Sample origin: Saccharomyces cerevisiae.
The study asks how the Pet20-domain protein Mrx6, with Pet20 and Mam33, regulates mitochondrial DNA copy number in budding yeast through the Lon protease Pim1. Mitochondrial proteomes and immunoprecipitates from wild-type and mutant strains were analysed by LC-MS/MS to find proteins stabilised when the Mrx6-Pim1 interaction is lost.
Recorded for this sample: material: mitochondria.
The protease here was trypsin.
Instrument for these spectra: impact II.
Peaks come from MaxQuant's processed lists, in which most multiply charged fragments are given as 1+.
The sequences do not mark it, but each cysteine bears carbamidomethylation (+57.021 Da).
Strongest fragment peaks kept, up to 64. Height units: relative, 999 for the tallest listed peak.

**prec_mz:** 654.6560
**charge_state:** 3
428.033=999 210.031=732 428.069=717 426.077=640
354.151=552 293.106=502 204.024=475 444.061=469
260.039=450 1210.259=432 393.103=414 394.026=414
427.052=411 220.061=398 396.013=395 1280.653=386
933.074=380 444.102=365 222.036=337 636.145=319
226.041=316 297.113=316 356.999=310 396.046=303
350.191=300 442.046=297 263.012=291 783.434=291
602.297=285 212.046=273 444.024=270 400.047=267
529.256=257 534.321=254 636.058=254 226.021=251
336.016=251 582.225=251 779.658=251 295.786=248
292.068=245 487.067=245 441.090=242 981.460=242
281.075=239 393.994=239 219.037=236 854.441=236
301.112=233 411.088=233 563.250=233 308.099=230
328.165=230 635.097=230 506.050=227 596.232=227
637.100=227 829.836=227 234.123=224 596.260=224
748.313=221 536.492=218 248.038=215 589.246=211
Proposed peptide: AFNVSYLSVESFEDVQK [60%]; alternatively GSPDMEDDELLEKIKSR [5%]
Another sequence also explains some of the peaks.
Assigned peaks (top candidate): 981.460: y8, 1280.653: y11